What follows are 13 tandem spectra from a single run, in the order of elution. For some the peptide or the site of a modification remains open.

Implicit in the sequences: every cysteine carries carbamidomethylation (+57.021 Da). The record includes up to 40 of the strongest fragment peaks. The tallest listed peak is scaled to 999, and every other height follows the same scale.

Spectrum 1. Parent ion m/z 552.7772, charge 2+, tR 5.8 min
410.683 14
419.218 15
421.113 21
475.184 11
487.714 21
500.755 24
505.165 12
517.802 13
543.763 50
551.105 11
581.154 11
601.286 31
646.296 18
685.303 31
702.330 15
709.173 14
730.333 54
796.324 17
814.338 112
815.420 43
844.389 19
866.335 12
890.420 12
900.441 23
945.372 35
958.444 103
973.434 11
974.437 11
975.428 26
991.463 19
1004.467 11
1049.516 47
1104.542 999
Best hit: ITDRDELDK
Assignment confidence: high
Bonds covered: 5 of 8 | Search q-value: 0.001 | Protein's organism: Periconia digitata
Identified fragments: 601.286 b5, 730.333 b6, 890.420 y7, 958.444 b8, 974.437 y8-NH3, 991.463 y8, 1104.542 prec

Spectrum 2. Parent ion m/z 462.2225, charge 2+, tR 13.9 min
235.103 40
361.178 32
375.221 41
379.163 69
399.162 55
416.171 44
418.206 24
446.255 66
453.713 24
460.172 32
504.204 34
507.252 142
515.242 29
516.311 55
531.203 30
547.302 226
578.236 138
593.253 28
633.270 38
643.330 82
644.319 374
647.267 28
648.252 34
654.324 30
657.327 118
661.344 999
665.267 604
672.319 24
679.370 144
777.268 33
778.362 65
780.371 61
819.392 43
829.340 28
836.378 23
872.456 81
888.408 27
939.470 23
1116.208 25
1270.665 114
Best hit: DFNTAEVK
Assignment confidence: moderate
Identified fragments: 375.221 y3, 446.255 y4, 453.713 prec-NH3^2+, 547.302 y5, 643.330 y6-H2O, 644.319 y6-NH3, 661.344 y6

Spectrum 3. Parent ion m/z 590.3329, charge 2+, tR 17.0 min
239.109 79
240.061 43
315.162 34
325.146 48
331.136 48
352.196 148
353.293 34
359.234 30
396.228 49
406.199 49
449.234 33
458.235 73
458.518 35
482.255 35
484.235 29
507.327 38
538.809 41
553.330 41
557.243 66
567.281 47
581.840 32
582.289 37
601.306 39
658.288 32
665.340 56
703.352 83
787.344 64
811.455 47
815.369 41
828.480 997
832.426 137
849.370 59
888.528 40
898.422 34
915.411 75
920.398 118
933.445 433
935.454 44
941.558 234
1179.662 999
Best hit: THIPLQTLEK
Assignment confidence: low
Identified fragments: 352.196 b3, 396.228 b7^2+, 811.455 y7-NH3, 828.480 y7, 941.558 y8

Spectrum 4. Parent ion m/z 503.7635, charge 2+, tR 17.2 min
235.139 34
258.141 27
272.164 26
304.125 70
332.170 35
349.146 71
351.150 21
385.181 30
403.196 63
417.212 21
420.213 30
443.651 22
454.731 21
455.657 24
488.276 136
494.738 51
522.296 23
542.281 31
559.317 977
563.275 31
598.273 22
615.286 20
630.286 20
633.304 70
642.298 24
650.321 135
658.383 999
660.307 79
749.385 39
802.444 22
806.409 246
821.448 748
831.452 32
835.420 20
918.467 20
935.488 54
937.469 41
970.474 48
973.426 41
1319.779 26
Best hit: ANYVAAELR
Assignment confidence: high
Bonds covered: 5 of 8 | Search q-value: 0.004 | Protein's organism: Periconia digitata
Identified fragments: 349.146 b3, 488.276 y4, 542.281 y5-NH3, 559.317 y5, 658.383 y6, 821.448 y7, 918.467 y8-NH3, 935.488 y8

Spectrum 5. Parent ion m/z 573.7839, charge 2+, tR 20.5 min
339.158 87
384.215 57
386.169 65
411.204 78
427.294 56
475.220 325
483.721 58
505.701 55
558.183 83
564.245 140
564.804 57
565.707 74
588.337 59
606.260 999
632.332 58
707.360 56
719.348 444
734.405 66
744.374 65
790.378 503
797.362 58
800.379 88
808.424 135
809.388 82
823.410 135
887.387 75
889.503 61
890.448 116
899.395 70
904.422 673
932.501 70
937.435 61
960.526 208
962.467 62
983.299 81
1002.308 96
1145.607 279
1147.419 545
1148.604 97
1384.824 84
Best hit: ELNALMANDR
Assignment confidence: high
Bonds covered: 5 of 9 | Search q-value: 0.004 | Protein's organism: Periconia digitata
Identified fragments: 475.220 y4, 606.260 y5, 719.348 y6, 790.378 y7, 887.387 y8-NH3, 904.422 y8

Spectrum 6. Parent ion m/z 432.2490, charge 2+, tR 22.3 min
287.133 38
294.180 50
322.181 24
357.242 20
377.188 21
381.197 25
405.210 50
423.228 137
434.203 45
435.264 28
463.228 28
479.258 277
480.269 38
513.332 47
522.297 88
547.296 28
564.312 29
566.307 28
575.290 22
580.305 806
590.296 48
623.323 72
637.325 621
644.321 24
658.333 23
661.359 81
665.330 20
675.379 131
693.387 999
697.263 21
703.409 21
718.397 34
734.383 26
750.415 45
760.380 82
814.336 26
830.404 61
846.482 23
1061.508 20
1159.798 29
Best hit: GLLTGQFK
Assignment confidence: high
Bonds covered: 4 of 7 | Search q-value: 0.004 | Protein's organism: Periconia digitata
Identified fragments: 287.133 int. TGQ, 294.180 y2, 405.210 y3-NH3, 434.203 int. TGQF, 479.258 y4, 580.305 y5, 675.379 y6-H2O, 693.387 y6

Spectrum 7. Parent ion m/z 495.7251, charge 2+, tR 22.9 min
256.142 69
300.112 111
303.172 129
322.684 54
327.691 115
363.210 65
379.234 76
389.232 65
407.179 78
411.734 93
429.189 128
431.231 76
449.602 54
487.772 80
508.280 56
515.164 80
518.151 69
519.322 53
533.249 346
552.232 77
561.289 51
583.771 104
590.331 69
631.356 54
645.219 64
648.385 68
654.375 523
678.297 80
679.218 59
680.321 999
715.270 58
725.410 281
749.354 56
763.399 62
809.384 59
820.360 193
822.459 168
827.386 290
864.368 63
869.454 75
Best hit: YFFPDSSK
Assignment confidence: moderate
Identified fragments: 303.172 y3-H2O, 533.249 y5, 680.321 y6, 809.384 y7-H2O, 827.386 y7

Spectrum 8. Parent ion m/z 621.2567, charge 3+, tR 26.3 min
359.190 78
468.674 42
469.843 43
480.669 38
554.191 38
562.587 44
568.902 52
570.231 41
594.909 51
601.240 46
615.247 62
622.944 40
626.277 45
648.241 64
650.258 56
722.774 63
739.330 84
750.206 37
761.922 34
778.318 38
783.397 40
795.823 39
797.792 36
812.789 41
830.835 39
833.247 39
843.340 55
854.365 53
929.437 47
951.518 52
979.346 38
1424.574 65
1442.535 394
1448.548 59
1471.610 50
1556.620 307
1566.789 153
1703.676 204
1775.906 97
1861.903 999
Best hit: none found

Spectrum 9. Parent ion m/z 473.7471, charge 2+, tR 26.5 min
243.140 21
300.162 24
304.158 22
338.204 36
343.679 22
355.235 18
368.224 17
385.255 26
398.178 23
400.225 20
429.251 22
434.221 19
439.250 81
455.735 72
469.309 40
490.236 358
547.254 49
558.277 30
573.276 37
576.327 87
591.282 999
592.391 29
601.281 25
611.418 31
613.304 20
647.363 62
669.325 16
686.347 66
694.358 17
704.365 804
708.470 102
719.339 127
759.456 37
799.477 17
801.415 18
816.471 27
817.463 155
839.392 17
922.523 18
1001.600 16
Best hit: ELLTWER
Assignment confidence: very high
Bonds covered: 4 of 6 | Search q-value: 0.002 | Protein's organism: Periconia digitata
Identified fragments: 304.158 y2, 338.204 b3-H2O, 343.679 y5-H2O^2+, 400.225 y6-H2O^2+, 439.250 b4-H2O, 490.236 y3, 573.276 y4-H2O, 591.282 y4, 704.365 y5

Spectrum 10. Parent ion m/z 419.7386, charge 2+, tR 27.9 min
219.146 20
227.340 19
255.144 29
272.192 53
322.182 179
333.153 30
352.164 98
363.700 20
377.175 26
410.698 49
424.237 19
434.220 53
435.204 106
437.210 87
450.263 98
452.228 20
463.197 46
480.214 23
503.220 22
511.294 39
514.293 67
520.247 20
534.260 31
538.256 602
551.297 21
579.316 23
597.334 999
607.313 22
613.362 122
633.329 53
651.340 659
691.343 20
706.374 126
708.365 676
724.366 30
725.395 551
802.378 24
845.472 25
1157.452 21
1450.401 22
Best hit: IQFGFVK
Assignment confidence: very low
Identified fragments: 333.153 int. QFG, 352.164 int. FGF, 450.263 y4, 597.334 y5, 708.365 y6-NH3, 725.395 y6

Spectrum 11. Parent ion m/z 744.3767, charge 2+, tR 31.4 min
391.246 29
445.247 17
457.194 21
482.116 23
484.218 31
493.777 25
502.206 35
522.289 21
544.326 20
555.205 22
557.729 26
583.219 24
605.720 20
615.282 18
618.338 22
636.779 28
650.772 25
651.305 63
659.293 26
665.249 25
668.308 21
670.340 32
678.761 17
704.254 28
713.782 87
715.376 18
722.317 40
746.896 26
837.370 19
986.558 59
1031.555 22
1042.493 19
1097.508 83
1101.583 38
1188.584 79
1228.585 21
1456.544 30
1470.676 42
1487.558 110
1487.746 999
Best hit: ADISDPHTFLMIK
Assignment confidence: moderate
Identified fragments: 445.247 y7^2+, 493.777 y8^2+, 502.206 b5, 837.370 b8, 986.558 y8, 1097.508 b10, 1101.583 y9, 1228.585 b11, 1487.746 prec

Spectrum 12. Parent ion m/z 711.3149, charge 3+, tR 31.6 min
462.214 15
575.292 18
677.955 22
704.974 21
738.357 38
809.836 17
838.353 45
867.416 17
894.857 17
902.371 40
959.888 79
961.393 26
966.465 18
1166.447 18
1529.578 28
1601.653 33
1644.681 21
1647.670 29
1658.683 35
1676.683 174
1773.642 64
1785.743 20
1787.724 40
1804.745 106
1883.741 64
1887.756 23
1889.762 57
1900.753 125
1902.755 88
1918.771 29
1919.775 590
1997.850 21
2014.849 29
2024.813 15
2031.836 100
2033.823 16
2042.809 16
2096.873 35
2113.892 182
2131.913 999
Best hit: no reliable match

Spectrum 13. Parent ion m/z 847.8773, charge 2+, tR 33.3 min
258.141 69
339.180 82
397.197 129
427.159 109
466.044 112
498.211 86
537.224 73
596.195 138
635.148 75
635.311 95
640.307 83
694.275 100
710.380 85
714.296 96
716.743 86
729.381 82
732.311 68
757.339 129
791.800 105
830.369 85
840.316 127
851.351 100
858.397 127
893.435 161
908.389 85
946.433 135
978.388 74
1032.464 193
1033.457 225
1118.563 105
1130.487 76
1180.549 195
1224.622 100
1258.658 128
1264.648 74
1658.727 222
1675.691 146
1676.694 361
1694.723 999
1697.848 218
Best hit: EGLSEFSSTNDFFSK
Assignment confidence: low
Identified fragments: 498.211 b5-H2O, 732.311 b7-H2O, 757.339 y6, 858.397 y7, 1032.464 y9

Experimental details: The sample was obtained from Periconia digitata. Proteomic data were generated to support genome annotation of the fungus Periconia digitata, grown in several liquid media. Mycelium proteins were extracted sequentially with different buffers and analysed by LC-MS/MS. Digest: trypsin. Acquisition was done on timsTOF Pro.